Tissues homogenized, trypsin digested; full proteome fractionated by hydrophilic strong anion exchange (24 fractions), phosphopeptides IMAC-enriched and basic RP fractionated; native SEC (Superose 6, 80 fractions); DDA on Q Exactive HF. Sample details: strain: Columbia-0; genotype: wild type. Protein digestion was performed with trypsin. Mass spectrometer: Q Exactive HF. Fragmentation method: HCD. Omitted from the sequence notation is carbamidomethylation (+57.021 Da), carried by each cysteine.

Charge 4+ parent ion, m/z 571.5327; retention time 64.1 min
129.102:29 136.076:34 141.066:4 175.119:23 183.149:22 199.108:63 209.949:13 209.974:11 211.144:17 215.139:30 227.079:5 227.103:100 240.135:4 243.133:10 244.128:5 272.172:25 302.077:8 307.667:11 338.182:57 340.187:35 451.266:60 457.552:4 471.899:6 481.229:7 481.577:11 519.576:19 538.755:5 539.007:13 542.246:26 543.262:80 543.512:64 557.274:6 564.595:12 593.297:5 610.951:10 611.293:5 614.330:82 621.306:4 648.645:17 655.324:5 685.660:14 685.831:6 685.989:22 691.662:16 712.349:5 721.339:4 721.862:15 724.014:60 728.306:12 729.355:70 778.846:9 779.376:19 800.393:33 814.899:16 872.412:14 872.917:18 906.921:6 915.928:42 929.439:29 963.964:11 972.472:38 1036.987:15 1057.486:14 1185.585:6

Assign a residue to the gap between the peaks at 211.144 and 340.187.
The difference is 129.043, which corresponds to glutamate (E), residue mass 129.043.

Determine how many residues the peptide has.
Number of residues: 19.

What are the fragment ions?
- 175.119: y1 +R
- 338.182: y2 +Y
- 451.266: y3 +I
- 614.330: y4 +Y
- 307.667: y4²⁺
- 729.355: y5 +D
- 800.393: y6 +A
- 929.439: y7 +E
- 1057.486: y8 +Q
- 1185.585: y9 +K
- 593.297: y9²⁺
- 721.862: y11²⁺ +KE
- 481.577: y11³⁺
- 779.376: y12²⁺ +D
- 814.899: y13²⁺ +A
- 872.412: y14²⁺ +D
- 915.928: y15²⁺ +S
- 610.951: y15³⁺
- 972.472: y16²⁺ +L
- 648.645: y16³⁺
- 1036.987: y17²⁺ +E
- 691.662: y17³⁺
- 724.014: y18³⁺ +P
- 543.262: y18⁴⁺
- 211.144: b2 +LP
- 340.187: b3 +E
- 655.324: b6 +LSD
- 557.274: b15³⁺
- 906.921: y15-H2O²⁺
- 963.964: y16-NH3²⁺
- 183.149: a2
- 199.108: internal-PE-CO
- 215.139: internal-EL-CO
- 227.103: internal-PE
- 243.133: internal-EL
- 244.128: internal-DK
- 542.246: internal-PELSD
- 136.076: imm(Y)
- 543.512: y18⁴⁺ M+1
- 872.917: y14²⁺ M+1

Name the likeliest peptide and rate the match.
- LPELSDADKEKQEADYIYR | almost certain